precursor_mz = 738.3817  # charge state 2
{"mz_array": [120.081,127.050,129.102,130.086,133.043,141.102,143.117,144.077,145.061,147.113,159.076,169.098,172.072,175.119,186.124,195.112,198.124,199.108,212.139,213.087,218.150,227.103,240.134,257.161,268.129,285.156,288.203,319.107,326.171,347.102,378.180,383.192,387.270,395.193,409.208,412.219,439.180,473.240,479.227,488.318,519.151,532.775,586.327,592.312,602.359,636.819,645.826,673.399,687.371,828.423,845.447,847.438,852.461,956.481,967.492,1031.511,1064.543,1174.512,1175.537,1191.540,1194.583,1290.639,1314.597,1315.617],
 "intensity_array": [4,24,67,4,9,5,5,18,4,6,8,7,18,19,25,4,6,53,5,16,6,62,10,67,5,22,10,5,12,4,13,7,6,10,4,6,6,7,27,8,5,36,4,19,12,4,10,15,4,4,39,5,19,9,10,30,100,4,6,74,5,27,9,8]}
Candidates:
1. GKPEPDIFLTC[Carbamidomethyl]AK (0.99)
Precursor error: -0.1 ppm; Matched intensity: 42%; Bond coverage: 9 of 12; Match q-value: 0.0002; Organism: Equus caballus; Neutral mass: 1474.749 Da
Labelled peaks: 120.08 imm F, 129.10 y1-H2O, 130.09 y1-NH3, 133.04 imm C(cam), 147.11 y1, 169.10 b2-NH3, 186.12 b2, 218.15 y2, 326.17 int(PDI), 378.18 y3, 395.19 b4-NH3, 412.22 b4, 439.18 int(PEPD), 473.24 int(PDIF), 479.23 y4, 532.78 y9++, 586.33 int(PDIFL), 592.31 y5, 636.82 y11-H2O++, 645.83 y11++, 687.37 int(PDIFLT), 852.46 y7, 967.49 y8, 1064.54 y9, 1290.64 y11

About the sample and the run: Sample source (organism): Equus caballus. Embryo samples concentrated on 10K Amicon filters, short SDS-PAGE, in-gel reduction, alkylation, LysC and trypsin digestion; nano-LC on a 50 cm C18 EasySpray column coupled to a Q Exactive HF-X, data-dependent acquisition, MaxQuant analysis. The sample: material: embryo (conceptus). The digesting enzyme was trypsin. MS/MS fragmentation: HCD.